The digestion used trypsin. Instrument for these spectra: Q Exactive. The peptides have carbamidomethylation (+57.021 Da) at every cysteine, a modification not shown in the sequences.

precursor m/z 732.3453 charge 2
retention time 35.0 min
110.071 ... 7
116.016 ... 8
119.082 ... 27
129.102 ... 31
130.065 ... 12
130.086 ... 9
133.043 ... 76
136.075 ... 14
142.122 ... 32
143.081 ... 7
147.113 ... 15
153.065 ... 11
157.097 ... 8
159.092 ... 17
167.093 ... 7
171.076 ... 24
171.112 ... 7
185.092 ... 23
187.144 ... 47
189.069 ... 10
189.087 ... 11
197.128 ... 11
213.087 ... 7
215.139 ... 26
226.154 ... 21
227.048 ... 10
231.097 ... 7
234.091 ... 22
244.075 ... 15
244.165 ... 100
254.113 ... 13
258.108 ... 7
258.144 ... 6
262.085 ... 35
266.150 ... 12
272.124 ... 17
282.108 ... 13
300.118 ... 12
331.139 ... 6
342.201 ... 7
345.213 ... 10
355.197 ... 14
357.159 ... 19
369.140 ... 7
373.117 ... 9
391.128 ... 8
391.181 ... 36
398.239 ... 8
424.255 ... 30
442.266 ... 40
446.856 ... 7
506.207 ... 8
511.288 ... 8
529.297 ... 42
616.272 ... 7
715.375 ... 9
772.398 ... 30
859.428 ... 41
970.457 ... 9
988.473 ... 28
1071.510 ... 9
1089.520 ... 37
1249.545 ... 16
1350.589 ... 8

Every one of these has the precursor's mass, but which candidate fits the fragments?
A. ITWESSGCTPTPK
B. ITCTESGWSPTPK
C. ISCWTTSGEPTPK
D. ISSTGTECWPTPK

Answer: B
Matching b and y ions: 7 for A, 13 for B, 6 for C and 5 for D.

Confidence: secure, 99%
Peak labels:
| m/z | ion |
|---|---|
| 147.113 | y1 |
| 244.165 | y2 |
| 345.213 | y3 |
| 442.266 | y4 |
| 529.297 | y5 |
| 715.375 | y6 |
| 772.398 | y7 |
| 859.428 | y8 |
| 988.473 | y9 |
| 1089.520 | y10 |
| 1249.545 | y11 |
| 1350.589 | y12 |
| 215.139 | b2 |
| 129.102 | y1-H2O |
| 130.086 | y1-NH3 |
| 226.154 | y2-H2O |
| 424.255 | y4-H2O |
| 511.288 | y5-H2O |
| 970.457 | y9-H2O |
| 1071.510 | y10-H2O |
| 616.272 | y11-H2O++ |
| 197.128 | b2-H2O |
| 357.159 | b3-H2O |
| 187.144 | a2 |
| 157.097 | internal SP-CO |
| 185.092 | internal SP |
| 213.087 | internal TE-H2O |
| 231.097 | internal TE |
| 234.091 | internal TC-CO |
| 244.075 | internal TC-H2O |
| 262.085 | internal TC |
| 331.139 | internal SGW |
| 373.117 | internal CTE-H2O |
| 391.128 | internal CTE |
| 133.043 | imm(C(cam)) |
| 159.092 | imm(W) |